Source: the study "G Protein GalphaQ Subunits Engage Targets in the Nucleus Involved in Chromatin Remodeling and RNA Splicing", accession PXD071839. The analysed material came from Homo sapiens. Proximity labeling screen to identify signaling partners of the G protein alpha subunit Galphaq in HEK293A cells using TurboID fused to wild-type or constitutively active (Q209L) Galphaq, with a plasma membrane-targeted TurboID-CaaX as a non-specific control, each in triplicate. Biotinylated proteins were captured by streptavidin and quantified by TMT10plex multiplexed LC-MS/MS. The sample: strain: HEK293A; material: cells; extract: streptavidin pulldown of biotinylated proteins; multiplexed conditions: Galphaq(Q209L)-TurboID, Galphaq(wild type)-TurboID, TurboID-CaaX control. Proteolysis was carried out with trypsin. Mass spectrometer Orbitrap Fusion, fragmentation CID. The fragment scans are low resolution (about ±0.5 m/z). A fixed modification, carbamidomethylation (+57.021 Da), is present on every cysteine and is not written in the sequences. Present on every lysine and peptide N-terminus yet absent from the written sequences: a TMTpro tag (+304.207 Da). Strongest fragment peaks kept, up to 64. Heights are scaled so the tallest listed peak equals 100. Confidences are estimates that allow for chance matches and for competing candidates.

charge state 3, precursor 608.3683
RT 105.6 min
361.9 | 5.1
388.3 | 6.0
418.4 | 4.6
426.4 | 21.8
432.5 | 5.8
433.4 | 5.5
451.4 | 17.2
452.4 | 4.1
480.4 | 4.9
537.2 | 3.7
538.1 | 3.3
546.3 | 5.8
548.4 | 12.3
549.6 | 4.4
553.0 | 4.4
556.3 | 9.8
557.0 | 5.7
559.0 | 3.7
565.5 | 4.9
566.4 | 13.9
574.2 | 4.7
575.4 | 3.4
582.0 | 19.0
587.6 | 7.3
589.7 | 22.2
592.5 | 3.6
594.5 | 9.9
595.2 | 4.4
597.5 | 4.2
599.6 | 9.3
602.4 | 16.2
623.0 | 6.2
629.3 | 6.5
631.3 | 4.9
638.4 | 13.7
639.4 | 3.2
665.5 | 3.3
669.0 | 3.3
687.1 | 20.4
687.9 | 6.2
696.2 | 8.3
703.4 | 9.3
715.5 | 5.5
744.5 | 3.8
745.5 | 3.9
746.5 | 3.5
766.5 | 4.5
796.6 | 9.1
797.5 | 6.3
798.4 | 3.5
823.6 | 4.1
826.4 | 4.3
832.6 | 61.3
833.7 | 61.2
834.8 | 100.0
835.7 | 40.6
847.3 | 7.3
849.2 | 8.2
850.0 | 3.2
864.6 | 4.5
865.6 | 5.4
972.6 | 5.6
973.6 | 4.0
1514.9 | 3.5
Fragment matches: 451.4 y1 | 566.4 y2 | 361.9 y3 2+ | 426.4 y4 2+ | 703.4 y9 2+ | 418.4 b1 | 715.5 b4 | 972.6 b6 | 629.3 b8 2+ | 687.1 b9 2+ | 548.4 y2-H2O | 452.4 y1 13C | 973.6 b6 13C
Candidate peptides:
  LALLQEERDK 99%
Chemical formula: C68[13C]14H141N17[15N]4O24; Error: +1.2 ppm; Share of listed intensity explained: 19%; Bond coverage: 6 of 9; Species: Homo sapiens; Observed mass: 1822.083 Da